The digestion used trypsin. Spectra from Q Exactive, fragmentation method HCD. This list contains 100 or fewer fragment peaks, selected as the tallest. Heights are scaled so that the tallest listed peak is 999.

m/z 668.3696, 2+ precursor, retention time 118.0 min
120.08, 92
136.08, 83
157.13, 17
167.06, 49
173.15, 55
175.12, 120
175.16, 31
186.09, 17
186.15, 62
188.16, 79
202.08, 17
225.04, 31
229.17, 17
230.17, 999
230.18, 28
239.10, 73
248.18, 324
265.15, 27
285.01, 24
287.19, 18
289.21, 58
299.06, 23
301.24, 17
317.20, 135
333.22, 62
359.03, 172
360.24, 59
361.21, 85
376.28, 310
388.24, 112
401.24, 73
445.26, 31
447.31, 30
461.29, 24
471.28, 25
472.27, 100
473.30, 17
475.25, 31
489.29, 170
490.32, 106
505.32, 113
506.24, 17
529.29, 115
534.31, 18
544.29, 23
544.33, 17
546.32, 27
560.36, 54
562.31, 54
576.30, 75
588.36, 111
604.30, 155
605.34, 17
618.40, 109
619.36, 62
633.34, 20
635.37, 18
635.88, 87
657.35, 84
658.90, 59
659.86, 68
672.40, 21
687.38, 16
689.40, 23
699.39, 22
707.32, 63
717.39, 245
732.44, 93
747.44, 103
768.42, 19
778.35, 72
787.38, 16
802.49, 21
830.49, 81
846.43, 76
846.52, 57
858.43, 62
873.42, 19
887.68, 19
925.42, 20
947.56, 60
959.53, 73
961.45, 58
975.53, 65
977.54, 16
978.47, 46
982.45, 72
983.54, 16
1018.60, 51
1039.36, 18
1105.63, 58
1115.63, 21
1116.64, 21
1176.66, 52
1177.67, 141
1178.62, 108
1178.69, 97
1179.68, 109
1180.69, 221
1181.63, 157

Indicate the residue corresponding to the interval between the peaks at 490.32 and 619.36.
The match is glutamate (E): gap 129.04, residue mass 129.04.

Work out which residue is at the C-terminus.
K = lysine.

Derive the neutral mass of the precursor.
Evaluating 2 × (m/z − 1.00728) gives 1334.725 Da.

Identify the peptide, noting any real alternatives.
(+229.16)-MNELENK(+229.16) (98%)

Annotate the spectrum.
cleaved tag (230.17); a1 (333.22); b1 (361.21); y1 (376.28); y2-NH3 (473.30); b2 (475.25); y2 (490.32); a3 (576.30); b3 (604.30); y3 (619.36); p-NH3^2 (659.86); y4 (732.44); b5 (846.43); y6 (975.53)
Probably mixed in: (+229.16)-SATVELEK(+229.16) [z=2] - b2 (388.24); b3 (489.29); y2 (505.32); b4 (588.36); y3 (618.40); b5 (717.39); y4 (747.44); b6 (830.49); y5 (846.52); y6 (947.56); b7 (959.53); y7 (1018.60)